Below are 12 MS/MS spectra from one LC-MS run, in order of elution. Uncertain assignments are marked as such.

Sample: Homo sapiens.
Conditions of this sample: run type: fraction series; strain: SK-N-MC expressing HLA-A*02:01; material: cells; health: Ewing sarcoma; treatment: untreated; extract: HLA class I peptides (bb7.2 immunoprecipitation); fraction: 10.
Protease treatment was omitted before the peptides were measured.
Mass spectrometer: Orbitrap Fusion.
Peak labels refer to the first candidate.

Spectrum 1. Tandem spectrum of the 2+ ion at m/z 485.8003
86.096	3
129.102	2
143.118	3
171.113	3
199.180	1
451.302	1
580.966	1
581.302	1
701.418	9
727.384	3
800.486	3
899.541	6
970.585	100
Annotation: 701.42 -> y(6); 800.49 -> y(7); 899.54 -> y(8); 171.11 -> b(2); 143.12 -> a(2)
Peptide call: AVVPKTKEV
Match probability: 90%
Not ruled out: none
Explained intensity: 17% | Backbone bonds with an ion: 3 of 8 | Protein's organism: Homo sapiens

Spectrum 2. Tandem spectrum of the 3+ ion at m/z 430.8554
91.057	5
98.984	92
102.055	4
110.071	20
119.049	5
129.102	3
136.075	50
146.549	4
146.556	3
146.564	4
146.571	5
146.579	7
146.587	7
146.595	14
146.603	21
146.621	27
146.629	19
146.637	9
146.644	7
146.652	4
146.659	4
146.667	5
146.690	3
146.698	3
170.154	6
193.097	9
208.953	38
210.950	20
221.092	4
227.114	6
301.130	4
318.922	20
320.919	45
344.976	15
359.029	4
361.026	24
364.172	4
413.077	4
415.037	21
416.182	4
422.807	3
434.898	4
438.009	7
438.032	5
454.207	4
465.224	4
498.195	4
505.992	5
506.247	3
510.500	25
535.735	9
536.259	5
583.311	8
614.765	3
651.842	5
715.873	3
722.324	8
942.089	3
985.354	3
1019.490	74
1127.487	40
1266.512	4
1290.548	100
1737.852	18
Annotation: 227.11 -> y(2); 364.17 -> y(3); 465.22 -> y(4); 536.26 -> y(5); 722.32 -> y(7); 454.21 -> y(9)(2+); 535.74 -> y(10)(2+); 1127.49 -> y(11); 221.09 -> b(2); 498.20 -> b(4); 193.10 -> a(2); 1290.55 -> prec; 102.06 -> Imm-E; 110.07 -> Imm-H; 136.08 -> Imm-Y
Peptide call: YGYNAGEATHHA
Match probability: 99%
Not ruled out: none
Explained intensity: 30% | Backbone bonds with an ion: 9 of 11 | Protein's organism: Homo sapiens

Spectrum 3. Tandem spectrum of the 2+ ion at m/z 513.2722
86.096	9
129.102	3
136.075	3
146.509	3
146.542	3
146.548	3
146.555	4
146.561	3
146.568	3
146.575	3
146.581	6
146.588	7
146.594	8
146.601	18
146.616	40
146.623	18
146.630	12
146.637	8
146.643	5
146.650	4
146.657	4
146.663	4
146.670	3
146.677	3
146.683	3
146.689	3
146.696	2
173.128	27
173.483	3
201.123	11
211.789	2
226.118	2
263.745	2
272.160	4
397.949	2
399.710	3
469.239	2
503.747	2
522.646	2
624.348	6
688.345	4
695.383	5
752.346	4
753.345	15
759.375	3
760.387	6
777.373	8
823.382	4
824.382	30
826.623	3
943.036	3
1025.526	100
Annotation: no assignments
Peptide call: no peptide assigned

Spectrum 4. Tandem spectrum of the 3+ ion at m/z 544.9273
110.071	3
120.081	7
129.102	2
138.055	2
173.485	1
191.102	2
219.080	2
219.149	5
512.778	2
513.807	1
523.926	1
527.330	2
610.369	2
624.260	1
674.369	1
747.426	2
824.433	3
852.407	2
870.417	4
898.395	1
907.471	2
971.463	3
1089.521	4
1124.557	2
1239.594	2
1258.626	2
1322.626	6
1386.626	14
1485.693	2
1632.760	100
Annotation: no assignments
Peptide call: none found

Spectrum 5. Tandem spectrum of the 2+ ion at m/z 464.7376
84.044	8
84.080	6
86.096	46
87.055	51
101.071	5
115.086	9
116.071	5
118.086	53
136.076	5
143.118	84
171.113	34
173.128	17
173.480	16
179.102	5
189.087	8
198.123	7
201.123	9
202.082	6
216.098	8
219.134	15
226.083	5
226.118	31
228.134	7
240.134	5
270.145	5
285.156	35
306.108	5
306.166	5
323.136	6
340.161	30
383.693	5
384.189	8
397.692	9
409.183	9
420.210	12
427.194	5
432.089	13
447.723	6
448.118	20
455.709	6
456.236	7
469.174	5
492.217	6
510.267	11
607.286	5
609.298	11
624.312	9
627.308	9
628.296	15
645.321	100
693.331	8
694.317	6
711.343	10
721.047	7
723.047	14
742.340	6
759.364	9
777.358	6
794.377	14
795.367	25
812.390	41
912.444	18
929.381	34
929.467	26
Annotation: no assignments
Peptide call: unassigned
Some peaks fit a peptide that may have been co-isolated: GLNPQNSTV (2+), giving 118.09 -> y(1); 171.11 -> b(2); 219.13 -> y(2); 285.16 -> b(3); 306.17 -> y(3); 420.21 -> y(4); 510.27 -> b(5); 624.31 -> b(6); 645.32 -> y(6); 711.34 -> b(7); 759.36 -> y(7); 812.39 -> b(8)

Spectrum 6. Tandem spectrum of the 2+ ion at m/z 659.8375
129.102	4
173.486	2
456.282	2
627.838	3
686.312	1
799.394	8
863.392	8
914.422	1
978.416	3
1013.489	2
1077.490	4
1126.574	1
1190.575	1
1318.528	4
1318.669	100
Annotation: no assignments
Peptide call: no peptide assigned

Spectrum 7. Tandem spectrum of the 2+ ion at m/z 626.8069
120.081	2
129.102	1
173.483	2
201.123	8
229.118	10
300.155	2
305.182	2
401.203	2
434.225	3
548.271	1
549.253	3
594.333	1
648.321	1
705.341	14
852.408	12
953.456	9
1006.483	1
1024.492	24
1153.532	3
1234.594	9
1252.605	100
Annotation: no assignments
Peptide call: no reliable match

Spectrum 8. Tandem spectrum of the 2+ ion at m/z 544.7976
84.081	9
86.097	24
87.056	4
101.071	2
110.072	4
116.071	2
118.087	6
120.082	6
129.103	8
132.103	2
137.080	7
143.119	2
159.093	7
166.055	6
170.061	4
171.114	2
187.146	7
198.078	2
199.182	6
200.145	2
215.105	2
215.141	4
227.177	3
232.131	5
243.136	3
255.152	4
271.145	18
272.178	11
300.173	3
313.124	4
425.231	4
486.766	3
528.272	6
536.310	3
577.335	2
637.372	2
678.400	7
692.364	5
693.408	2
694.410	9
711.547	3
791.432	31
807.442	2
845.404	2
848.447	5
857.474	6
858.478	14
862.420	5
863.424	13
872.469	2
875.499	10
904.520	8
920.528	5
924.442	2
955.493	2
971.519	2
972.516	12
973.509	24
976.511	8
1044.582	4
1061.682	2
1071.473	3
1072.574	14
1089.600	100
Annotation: no assignments
Peptide call: no peptide assigned

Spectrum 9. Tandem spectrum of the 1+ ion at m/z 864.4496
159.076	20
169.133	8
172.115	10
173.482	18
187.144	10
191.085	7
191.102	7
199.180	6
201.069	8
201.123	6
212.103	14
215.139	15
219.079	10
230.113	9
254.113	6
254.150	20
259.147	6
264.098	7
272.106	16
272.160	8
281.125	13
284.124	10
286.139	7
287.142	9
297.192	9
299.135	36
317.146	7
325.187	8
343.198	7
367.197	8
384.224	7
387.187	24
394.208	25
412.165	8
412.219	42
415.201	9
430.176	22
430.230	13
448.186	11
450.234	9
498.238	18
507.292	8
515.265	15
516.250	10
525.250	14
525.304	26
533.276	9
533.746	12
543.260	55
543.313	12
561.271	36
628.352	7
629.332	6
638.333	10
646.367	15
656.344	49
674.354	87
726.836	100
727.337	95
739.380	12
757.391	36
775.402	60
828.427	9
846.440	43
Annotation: 191.10 -> y(2); 219.08 -> b(2); 448.19 -> b(5); 561.27 -> b(6); 674.35 -> b(7); 775.40 -> b(8); 430.18 -> b(5)-H2O; 543.26 -> b(6)-H2O; 656.34 -> b(7)-H2O; 757.39 -> b(8)-H2O; 191.09 -> a(2); 533.28 -> a(6); 846.44 -> prec-H2O; 212.10 -> AGT-H2O internal; 230.11 -> AGT internal; 254.15 -> GTL-H2O internal; 272.16 -> GTL internal; 317.15 -> SAGT internal; 343.20 -> AGTL internal
Peptide call: MSAGTLLTA
Match probability: 95%
Not ruled out: none
Explained intensity: 40% | Backbone bonds with an ion: 5 of 8 | Protein's organism: Homo sapiens

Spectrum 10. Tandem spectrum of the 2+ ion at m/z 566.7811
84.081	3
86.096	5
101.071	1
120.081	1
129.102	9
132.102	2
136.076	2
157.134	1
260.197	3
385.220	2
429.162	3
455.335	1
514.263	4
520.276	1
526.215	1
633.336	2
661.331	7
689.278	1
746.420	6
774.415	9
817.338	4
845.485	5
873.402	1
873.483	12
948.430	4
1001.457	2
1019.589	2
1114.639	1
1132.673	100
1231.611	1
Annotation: 132.10 -> y(1); 520.28 -> y(4); 948.43 -> y(8); 873.40 -> b(8); 1001.46 -> b(9); 157.13 -> a(2); 86.10 -> Imm-L/I; 101.07 -> Imm-Q; 136.08 -> Imm-Y
Peptide call: ALPSEDPYQL
Match probability: 85%
Not ruled out: none
Explained intensity: 10% | Backbone bonds with an ion: 4 of 9 | Protein's organism: Homo sapiens

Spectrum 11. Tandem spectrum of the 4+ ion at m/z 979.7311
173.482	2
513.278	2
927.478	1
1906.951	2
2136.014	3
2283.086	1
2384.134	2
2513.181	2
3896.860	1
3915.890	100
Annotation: no assignments
Peptide call: no reliable match

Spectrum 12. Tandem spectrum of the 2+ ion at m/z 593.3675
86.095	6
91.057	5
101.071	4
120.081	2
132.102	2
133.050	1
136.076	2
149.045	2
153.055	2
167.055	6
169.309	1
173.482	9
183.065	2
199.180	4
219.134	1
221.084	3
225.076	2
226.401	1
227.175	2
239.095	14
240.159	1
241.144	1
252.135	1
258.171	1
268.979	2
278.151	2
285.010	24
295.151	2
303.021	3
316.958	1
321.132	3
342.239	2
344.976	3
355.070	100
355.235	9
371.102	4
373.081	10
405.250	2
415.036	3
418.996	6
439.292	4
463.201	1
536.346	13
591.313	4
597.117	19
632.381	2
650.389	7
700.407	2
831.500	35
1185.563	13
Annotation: 132.10 -> y(1); 342.24 -> y(3); 439.29 -> y(4); 536.35 -> y(5); 831.50 -> y(8); 227.18 -> b(2); 355.24 -> b(3); 650.39 -> b(6); 632.38 -> b(6)-H2O; 199.18 -> a(2); 405.25 -> PPPL internal; 86.10 -> Imm-L/I; 101.07 -> Imm-Q
Peptide call: LLQPPTPPPLL
Match probability: 98%
Not ruled out: none
Explained intensity: 26% | Backbone bonds with an ion: 6 of 10 | Protein's organism: Homo sapiens